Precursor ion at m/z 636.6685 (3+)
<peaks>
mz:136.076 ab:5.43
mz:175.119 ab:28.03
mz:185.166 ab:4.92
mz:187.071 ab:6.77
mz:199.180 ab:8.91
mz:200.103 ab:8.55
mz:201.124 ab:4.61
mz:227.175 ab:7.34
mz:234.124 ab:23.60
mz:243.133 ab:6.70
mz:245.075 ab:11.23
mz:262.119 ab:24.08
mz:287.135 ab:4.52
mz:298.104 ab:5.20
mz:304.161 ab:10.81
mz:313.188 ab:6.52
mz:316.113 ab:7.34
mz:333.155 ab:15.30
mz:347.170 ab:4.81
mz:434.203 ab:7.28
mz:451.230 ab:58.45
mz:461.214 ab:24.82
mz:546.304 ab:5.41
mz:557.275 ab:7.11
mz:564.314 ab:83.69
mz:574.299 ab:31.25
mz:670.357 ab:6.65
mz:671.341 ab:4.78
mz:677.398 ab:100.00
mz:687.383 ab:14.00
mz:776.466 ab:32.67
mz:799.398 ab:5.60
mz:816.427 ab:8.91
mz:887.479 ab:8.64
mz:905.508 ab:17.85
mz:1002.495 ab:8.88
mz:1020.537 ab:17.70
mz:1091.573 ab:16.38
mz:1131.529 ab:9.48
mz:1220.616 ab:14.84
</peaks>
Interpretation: NFAQIIEADEVLLFER isolated at M+1
Assignment confidence: fairly confident
Runners-up: n/a
PTMs: none | Elemental formula: C87H135N21O27 | Monoisotopic mass: 1905.9836 Da | Observed mass: 1906.984 Da (M+1 peak)
Labelled peaks:
<peaks>
mz:136.076 ab:5.43 (?)
mz:175.119 ab:28.03 (y1)
mz:185.166 ab:4.92 (?)
mz:187.071 ab:6.77 (internal-AD)
mz:199.180 ab:8.91 (internal-II-CO)
mz:200.103 ab:8.55 (internal-AQ)
mz:201.124 ab:4.61 (?)
mz:227.175 ab:7.34 (internal-II)
mz:234.124 ab:23.60 (a2)
mz:243.133 ab:6.70 (internal-IE)
mz:245.075 ab:11.23 (internal-DE)
mz:262.119 ab:24.08 (b2)
mz:287.135 ab:4.52 (y2-NH3)
mz:298.104 ab:5.20 (internal-EAD-H2O)
mz:304.161 ab:10.81 (y2)
mz:313.188 ab:6.52 (internal-AQI)
mz:316.113 ab:7.34 (internal-EAD)
mz:333.155 ab:15.30 (b3)
mz:347.170 ab:4.81 (internal-FAQ)
mz:434.203 ab:7.28 (y3-NH3)
mz:451.230 ab:58.45 (y3)
mz:461.214 ab:24.82 (b4)
mz:546.304 ab:5.41 (y4-H2O)
mz:557.275 ab:7.11 (b5-NH3)
mz:564.314 ab:83.69 (y4)
mz:574.299 ab:31.25 (b5)
mz:670.357 ab:6.65 (b6-NH3)
mz:671.341 ab:4.78 (?)
mz:677.398 ab:100.00 (y5)
mz:687.383 ab:14.00 (b6)
mz:776.466 ab:32.67 (y6)
mz:799.398 ab:5.60 (b7-NH3)
mz:816.427 ab:8.91 (b7)
mz:887.479 ab:8.64 (?)
mz:905.508 ab:17.85 (y7)
mz:1002.495 ab:8.88 (b9)
mz:1020.537 ab:17.70 (y8)
mz:1091.573 ab:16.38 (y9)
mz:1131.529 ab:9.48 (b10)
mz:1220.616 ab:14.84 (y10)
</peaks>

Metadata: The analysed material came from Homo sapiens. The sample: material: lung tissue; clinical group: adjacent non-malignant lung tissue; method: nanoLC-MS/MS, Q Exactive Plus, data-dependent, label-free. Proteins were cut into peptides with trypsin. Tandem mass spectra were obtained by HCD.